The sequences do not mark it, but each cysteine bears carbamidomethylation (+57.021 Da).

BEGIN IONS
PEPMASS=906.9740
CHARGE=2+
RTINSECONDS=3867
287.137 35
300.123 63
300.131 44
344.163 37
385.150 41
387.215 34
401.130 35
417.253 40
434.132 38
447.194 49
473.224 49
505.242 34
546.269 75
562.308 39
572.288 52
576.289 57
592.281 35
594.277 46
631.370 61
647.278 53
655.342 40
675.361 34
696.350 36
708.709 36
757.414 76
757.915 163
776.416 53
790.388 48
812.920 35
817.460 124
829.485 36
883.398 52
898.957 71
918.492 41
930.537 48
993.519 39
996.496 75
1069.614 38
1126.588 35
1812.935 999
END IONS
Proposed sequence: GNQFVAEHLWTLLER
Reliability: 0.99
Close rivals: none
PTMs: none
Molecular formula: C83H125N23O23
Precursor error: +0.9 ppm
Bonds covered: 7 of 14
Measured neutral mass: 1811.933 Da
Order taken from the database: G1-Q3, A6-H8, T11-L12, L13-R15
Labelled peaks: 1812.935: precursor; 817.460: y6; 757.414: y12^2+; 996.496: b9; 546.269: b5; 631.370: y5; 883.398: b8; 447.194: b4; 930.537: y7; 300.131: b3; 417.253: y3; 287.137: y2-NH3; 812.920: y13-NH3^2+; 675.361: y11-NH3^2+

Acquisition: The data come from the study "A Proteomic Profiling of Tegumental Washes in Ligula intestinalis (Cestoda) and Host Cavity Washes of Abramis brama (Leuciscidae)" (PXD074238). Conditions of this sample: extract: PBS wash with protease inhibitors. Enzyme used for proteolysis: trypsin. Instrument = timsTOF Pro.